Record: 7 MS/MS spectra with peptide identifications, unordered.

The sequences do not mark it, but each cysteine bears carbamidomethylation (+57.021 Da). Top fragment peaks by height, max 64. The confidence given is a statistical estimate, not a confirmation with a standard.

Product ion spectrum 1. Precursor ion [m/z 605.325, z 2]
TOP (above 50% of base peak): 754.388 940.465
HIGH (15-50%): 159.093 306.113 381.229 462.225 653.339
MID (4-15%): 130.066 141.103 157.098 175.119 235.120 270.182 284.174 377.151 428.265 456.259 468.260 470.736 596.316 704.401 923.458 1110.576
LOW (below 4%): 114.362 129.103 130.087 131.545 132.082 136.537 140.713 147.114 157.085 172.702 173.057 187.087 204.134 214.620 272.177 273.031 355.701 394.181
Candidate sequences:
1. VGLWTGQSPHK (almost certain)
PTMs: none
Molecular formula: C55H84N16O15
Fragment assignments: a2 129.103, y1-NH3 130.087, y1 147.114, b2 157.098, Imm-W 159.093, internal PH 235.120, b3 270.182, y2 284.174, y3 381.229, a4 428.265, b4 456.259, y8-NH3++ 462.225, y4 468.260, y8++ 470.736, y5 596.316, y6 653.339, y7 754.388, y8 940.465, y10 1110.576

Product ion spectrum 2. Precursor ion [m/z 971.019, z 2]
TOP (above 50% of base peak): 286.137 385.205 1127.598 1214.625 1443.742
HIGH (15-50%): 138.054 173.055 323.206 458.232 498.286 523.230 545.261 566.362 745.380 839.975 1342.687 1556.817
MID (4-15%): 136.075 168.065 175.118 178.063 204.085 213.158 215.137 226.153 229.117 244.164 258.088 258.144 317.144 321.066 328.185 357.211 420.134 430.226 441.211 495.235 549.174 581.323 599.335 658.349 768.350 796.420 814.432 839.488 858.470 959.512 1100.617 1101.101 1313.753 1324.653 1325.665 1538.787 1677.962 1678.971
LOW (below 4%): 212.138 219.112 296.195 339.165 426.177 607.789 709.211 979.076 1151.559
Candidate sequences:
1. (carb)-EIVLTQSPATLSLSPGER (almost certain)
PTMs: carbamylation on the N-terminus
Molecular formula: C83H141N23O30
Fragment assignments: b1 173.055, y1 175.118, internal IV 213.158, internal LT 215.137, a2 258.144, b2 286.137, internal TQS 317.144, a3 357.211, b3 385.205, internal LTQS 430.226, y4-NH3 441.211, y4 458.232, b4 498.286, y5 545.261, b5-H2O 581.323, b5 599.335, y6 658.349, y7 745.380, b7-H2O 796.420, b7 814.432, y8 858.470, y9 959.512, y11 1127.598, y12 1214.625, y13-NH3 1325.665, y13 1342.687, y14 1443.742, y15 1556.817

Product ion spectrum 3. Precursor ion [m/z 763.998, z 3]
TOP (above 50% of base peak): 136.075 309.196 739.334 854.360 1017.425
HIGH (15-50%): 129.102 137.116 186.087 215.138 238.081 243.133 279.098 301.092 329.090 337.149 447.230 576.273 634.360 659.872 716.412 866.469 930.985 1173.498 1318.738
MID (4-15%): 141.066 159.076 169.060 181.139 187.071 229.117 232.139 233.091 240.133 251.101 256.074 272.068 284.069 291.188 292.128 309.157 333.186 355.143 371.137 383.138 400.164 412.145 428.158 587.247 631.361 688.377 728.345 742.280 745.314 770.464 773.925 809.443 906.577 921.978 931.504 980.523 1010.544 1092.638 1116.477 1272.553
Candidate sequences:
1. LEEKEDNEEGVYDYENTGR isolated at M+1 (highly likely)
PTMs: none
Molecular formula: C95H141N25O41
Fragment assignments: Imm-Y 136.075, a2 215.138, y2 232.139, b2 243.133, y3 333.186, y4 447.230, y5 576.273, b10++ 587.247, y6 739.334, y7 854.360, y8 1017.425, b11 1272.553

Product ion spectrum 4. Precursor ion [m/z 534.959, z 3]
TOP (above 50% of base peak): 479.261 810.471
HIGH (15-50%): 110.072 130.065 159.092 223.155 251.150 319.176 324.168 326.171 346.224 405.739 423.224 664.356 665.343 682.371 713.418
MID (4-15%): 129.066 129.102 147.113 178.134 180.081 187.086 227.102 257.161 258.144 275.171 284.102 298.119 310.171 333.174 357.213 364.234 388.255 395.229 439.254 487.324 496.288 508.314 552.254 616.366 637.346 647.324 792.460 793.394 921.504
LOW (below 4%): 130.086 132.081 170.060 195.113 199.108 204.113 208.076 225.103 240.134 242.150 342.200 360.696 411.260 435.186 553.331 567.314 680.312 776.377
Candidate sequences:
1. HILDWQPPEVIQK (almost certain)
PTMs: none
Molecular formula: C75H115N19O20
Fragment assignments: Imm-H 110.072, y1-H2O 129.102, y1-NH3 130.086, y1 147.113, Imm-W 159.092, internal PP 195.113, internal PE-CO 199.108, a2 223.155, internal PE 227.102, b4++ 240.134, internal IQ 242.150, b2 251.150, y2-H2O 257.161, y2-NH3 258.144, y2 275.171, b5-H2O++ 324.168, internal PEV 326.171, b5++ 333.174, internal ILD 342.200, b3-H2O 346.224, y6++ 357.213, b3 364.234, y3 388.255, y7++ 405.739, internal PPEV 423.224, internal PEVI 439.254, b4 479.261, y4 487.324, internal PEVIQ 567.314, y5 616.366, a5 637.346, b5-H2O 647.324, b5 665.343, y6 713.418, b6-NH3 776.377, y7-H2O 792.460, b6 793.394, y7 810.471, y8-NH3 921.504

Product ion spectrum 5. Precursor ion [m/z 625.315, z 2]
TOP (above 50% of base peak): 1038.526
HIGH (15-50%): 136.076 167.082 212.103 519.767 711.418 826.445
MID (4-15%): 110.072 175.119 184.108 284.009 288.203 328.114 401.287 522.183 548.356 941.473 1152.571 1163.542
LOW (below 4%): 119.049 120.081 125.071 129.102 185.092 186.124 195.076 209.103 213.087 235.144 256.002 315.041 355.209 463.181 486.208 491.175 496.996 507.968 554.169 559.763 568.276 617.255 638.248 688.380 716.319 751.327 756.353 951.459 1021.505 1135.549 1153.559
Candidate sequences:
1. PNPDDYFLLR (almost certain)
PTMs: none
Molecular formula: C58H84N14O17
Fragment assignments: Imm-F 120.081, Imm-Y 136.076, y1 175.119, a2 184.108, internal PD-CO 185.092, b2-NH3 195.076, b2 212.103, internal PD 213.087, y2 288.203, internal PDD 328.114, y3 401.287, internal PDDY 491.175, y8++ 519.767, b5-NH3 522.183, y4 548.356, y9-NH3++ 568.276, internal PDDYF 638.248, y5 711.418, internal PDDYFL 751.327, y6 826.445, y7 941.473, y8-NH3 1021.505, y8 1038.526, y9-NH3 1135.549, y9 1152.571

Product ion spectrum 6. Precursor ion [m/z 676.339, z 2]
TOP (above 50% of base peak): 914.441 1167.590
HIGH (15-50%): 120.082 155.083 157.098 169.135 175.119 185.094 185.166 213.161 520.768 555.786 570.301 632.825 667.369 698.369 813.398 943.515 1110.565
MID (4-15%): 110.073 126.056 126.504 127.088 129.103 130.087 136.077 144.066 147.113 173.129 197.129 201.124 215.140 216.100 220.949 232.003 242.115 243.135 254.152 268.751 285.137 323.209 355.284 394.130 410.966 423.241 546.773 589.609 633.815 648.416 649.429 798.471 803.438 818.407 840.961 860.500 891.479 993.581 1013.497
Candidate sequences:
1. SPGPVTDQFTFR (almost certain)
PTMs: none
Molecular formula: C61H90N16O19
Fragment assignments: Imm-F 120.082, internal PG-CO 127.088, internal PG 155.083, a2 157.098, internal PV-CO 169.135, internal VT-CO 173.129, y1 175.119, b2 185.094, internal PV 197.129, internal VT 201.124, b3 242.115, internal GPV 254.152, y3 423.241, y9-H2O++ 546.773, y9++ 555.786, y4 570.301, y11++ 632.825, y5 698.369, y6 813.398, y7 914.441, y9 1110.565, y10 1167.590

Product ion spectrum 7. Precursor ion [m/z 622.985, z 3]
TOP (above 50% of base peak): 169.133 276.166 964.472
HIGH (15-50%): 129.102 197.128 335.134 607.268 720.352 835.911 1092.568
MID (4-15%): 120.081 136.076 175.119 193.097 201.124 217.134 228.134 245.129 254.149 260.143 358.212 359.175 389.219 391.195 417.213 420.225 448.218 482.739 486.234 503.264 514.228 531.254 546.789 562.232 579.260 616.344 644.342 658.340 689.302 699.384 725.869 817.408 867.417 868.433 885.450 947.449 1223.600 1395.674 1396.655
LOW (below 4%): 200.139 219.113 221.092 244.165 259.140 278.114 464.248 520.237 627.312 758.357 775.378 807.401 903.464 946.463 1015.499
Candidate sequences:
1. PVGYNLMKPFLSEDTR (almost certain)
PTMs: none
Molecular formula: C84H131N21O25S
Fragment assignments: Imm-F 120.081, Imm-Y 136.076, a2 169.133, y1 175.119, internal GY-CO 193.097, b2 197.128, internal NL-CO 200.139, internal LS 201.124, internal PF-CO 217.134, internal GY 221.092, internal NL 228.134, internal PF 245.129, b3 254.149, y2-NH3 259.140, internal MK 260.143, y2 276.166, internal YN 278.114, internal GYN 335.134, internal PFL 358.212, internal NLM 359.175, a4 389.219, y3 391.195, b4 417.213, internal GYNL 448.218, y8++ 482.739, a5 503.264, b5-NH3 514.228, y4 520.237, b5 531.254, y9++ 546.789, y5 607.268, a6 616.344, b6-NH3 627.312, b6 644.342, y6 720.352, y12++ 725.869, b7-NH3 758.357, b7 775.378, y13++ 807.401, y14++ 835.911, y7 867.417, y15++ 885.450, b8 903.464, y8-H2O 946.463, y8-NH3 947.449, y8 964.472, y9 1092.568, y10 1223.600

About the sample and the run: The origin of the sample is Homo sapiens. How were the ions fragmented? By HCD.